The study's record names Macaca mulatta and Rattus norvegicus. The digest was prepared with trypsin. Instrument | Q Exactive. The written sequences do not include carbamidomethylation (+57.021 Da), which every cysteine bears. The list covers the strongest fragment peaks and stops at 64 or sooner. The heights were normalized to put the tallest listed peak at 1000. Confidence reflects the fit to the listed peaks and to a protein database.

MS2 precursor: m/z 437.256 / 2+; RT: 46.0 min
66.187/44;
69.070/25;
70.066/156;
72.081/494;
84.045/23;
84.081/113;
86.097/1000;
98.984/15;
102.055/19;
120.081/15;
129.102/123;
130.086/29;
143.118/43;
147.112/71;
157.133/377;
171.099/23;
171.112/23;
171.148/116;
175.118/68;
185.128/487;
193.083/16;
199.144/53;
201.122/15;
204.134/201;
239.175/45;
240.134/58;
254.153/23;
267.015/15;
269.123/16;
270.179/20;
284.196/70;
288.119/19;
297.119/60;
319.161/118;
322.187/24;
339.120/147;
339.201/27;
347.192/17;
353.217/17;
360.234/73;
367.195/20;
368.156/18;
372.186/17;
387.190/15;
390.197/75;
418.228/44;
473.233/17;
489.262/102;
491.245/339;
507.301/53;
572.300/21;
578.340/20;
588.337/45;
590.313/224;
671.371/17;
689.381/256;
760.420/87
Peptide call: IAVVTADGK (prob. 99%)
Explained intensity: 78%; Bonds covered: 8 of 8; Neutral mass: 872.497 Da; Residues the ladder does not order: none
Matched peaks: V immonium = 72.081, K-NH3 immonium = 84.081, L/I immonium = 86.097, y1-H2O = 129.102, y1-NH3 = 130.086, int AV-CO = 143.118, y1 = 147.112, a2 = 157.133, int AV = 171.112, int VV-CO = 171.148, b2 = 185.128, int VV = 199.144, int VT = 201.122, y2 = 204.134, int AVV = 270.179, b3 = 284.196, int TAD = 288.119, y3 = 319.161, y4-H2O = 372.186, y4 = 390.197, y5-H2O = 473.233, y5 = 491.245, y6-H2O = 572.300, y6 = 590.313, y7-H2O = 671.371, y7 = 689.381, y8 = 760.420
Another precursor seems to contribute: EGVVAAAEK/2 at m/z 437.24, with y3 = 347.192, y4 = 418.228, y5 = 489.262, y6 = 588.337